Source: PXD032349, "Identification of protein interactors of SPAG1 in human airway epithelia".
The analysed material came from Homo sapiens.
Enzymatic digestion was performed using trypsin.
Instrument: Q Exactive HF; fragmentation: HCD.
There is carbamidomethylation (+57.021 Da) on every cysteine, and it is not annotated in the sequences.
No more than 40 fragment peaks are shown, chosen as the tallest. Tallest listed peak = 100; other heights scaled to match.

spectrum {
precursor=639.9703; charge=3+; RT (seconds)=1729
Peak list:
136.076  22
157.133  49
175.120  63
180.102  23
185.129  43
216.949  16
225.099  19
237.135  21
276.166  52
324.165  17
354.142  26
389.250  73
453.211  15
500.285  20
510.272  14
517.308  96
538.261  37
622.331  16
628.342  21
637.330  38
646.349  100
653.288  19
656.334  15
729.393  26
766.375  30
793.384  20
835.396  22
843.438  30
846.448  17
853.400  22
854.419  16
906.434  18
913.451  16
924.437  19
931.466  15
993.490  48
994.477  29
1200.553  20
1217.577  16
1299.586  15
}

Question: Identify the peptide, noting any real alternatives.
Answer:
1. LAESHVESASNM(ox)EQLTR: secure

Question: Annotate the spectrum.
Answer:
a2: 157.13
y1: 175.12
b2: 185.13
internal-SH: 225.10
internal-HV: 237.14
y2: 276.17
internal-SHV: 324.17
internal-ESH: 354.14
y3: 389.25
internal-ESHV: 453.21
y4-NH3: 500.29
y4: 517.31
b5: 538.26
y5-H2O: 628.34
b6: 637.33
y5: 646.35
y6-CH4SO: 729.39
b7: 766.38
y6: 793.38
b8-H2O: 835.40
b8: 853.40
b9-H2O: 906.43
b9: 924.44
y8: 994.48
y11-CH4SO: 1217.58

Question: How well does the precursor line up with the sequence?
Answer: By calculation the m/z is 639.9705, which means an error of -0.4 ppm.

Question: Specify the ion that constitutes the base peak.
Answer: Peak at m/z 646.349, assigned y5: the last 5 residues (EQLTR), charge 1+.